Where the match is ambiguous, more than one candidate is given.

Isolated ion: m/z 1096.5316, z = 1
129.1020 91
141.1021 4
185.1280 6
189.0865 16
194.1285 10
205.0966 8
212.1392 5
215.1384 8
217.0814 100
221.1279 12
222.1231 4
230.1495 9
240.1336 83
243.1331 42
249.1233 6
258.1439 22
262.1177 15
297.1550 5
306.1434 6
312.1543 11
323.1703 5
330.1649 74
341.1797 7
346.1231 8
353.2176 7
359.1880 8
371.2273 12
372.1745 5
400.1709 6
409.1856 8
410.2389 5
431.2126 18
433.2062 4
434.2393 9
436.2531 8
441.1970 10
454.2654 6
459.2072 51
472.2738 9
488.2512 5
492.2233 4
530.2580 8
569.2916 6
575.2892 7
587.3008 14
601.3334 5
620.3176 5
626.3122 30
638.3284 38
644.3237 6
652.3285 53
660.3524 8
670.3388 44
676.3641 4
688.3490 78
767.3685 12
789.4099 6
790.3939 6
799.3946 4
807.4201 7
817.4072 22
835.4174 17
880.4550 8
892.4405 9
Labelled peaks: 217.0814 -> b2 | 240.1336 -> internal EK-H2O | 688.3490 -> b6 | 330.1649 -> b3 | 459.2072 -> b4 | 670.3388 -> b6-H2O | 243.1331 -> internal EL | 638.3284 -> y5 | 817.4072 -> b7-H2O | 258.1439 -> internal EK | 431.2126 -> a4 | 835.4174 -> b7 | 189.0865 -> a2 | 262.1177 -> y2 | 587.3008 -> b5 | 767.3685 -> y6 | 221.1279 -> internal TF-CO | 371.2273 -> internal LEK | 441.1970 -> b4-H2O | 472.2738 -> internal LEKT | 230.1495 -> internal KT | 434.2393 -> internal KTFG | 892.4405 -> b8 | 215.1384 -> internal EL-CO | 205.0966 -> y1 | 880.4550 -> y7 | 660.3524 -> a6 | 409.1856 -> y3 | 353.2176 -> internal LEK-H2O | 807.4201 -> a7 | 306.1434 -> internal TFG | 249.1233 -> internal TF | 569.2916 -> b5-H2O | 620.3176 -> y5-H2O | 372.1745 -> internal ELE | 212.1392 -> internal KT-H2O | 492.2233 -> y4-H2O
Interpretation: SELEKTFGW (0.99)
Elemental formula: C51H73N11O16; Share of listed intensity explained: 71%; Backbone bonds with an ion: 7 of 8; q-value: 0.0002; Species: Homo sapiens

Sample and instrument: Source organism: Homo sapiens. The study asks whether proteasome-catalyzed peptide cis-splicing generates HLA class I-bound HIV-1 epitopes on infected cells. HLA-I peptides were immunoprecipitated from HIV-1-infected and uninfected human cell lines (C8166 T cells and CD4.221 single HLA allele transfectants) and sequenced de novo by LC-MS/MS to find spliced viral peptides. Sample details: strain: C8166; material: T cell line cells; treatment: uninfected; extract: HLA class I-bound peptides (W6/32 immunoprecipitation). No enzymatic digestion preceded the measurement of these peptides. The instrument was Orbitrap Fusion Lumos.